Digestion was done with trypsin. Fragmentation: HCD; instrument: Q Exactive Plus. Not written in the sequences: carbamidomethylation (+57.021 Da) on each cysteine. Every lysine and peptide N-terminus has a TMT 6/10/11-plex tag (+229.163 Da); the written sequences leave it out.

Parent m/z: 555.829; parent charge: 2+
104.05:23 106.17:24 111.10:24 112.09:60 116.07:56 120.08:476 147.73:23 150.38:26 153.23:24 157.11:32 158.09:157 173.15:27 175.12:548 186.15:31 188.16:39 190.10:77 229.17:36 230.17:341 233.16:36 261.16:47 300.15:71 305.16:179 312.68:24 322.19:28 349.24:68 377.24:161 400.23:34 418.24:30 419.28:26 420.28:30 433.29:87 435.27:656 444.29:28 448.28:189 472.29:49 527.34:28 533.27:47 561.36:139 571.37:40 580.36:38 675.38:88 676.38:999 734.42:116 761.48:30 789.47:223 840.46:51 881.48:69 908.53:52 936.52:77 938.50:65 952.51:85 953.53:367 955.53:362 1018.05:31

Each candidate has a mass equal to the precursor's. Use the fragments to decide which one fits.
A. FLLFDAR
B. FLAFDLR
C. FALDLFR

C
The matched b and y ions number 3 for A, 4 for B and 9 for C.

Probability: 0.99
Annotation: 175.12 = y1+ +R; 322.19 = y2+ +F; 435.27 = y3+ +L; 734.42 = y6+ +ALD; 377.24 = b1+ +F; 448.28 = b2+ +A; 561.36 = b3+ +L; 676.38 = b4+ +D; 789.47 = b5+ +L; 157.11 = y1-H2O+; 158.09 = y1-NH3+; 305.16 = y2-NH3+; 418.24 = y3-NH3+; 533.27 = y4-NH3+; 349.24 = a1+; 420.28 = a2+; 761.48 = a5+; 233.16 = internal-LF-CO; 261.16 = internal-LF; 300.15 = internal-ALD; 112.09 = imm R-NH3; 120.08 = imm F; 230.17 = tag ion